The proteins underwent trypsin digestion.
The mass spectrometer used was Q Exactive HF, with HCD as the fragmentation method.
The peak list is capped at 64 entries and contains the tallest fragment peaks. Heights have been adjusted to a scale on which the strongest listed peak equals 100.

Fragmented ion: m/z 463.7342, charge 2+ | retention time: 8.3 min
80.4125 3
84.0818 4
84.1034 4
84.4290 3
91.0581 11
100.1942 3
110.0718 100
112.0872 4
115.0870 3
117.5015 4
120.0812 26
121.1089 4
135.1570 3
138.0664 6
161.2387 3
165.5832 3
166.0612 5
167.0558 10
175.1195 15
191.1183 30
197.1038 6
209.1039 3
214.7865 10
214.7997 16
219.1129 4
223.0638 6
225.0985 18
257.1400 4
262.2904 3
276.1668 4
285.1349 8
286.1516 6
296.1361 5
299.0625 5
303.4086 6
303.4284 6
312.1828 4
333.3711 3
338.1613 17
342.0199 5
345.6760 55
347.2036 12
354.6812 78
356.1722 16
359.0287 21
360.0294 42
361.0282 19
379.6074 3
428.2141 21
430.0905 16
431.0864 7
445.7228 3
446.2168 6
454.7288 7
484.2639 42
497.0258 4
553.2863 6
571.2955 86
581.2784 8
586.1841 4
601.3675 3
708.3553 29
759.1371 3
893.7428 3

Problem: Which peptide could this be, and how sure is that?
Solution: AFHSHATR
ID confidence: 99%
Runners-up: none found

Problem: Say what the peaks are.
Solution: {"y1": 175.1195, "y2": 276.1668, "y3": 347.2036, "y4": 484.2639, "y5": 571.2955, "y5++": 286.1516, "y6": 708.3553, "y6++": 354.6812, "y7++": 428.2141, "b2": 219.1129, "b3": 356.1722, "y5-H2O": 553.2863, "y6-H2O++": 345.6760, "b3-H2O": 338.1613, "a2": 191.1183, "precursor-H2O++": 454.7288, "HS-CO internal": 197.1038, "HA internal": 209.1039, "HS internal": 225.0985, "FH-CO internal": 257.1400, "FH internal": 285.1349, "SHA internal": 296.1361, "immonium H": 110.0718, "immonium R-NH3": 112.0872, "immonium F": 120.0812}

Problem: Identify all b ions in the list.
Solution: b2 and b3.

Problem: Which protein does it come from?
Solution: Plastocyanin-like domain-containing protein (NITINOP_0723, A0A0S4KVS0), residues 253 to 260.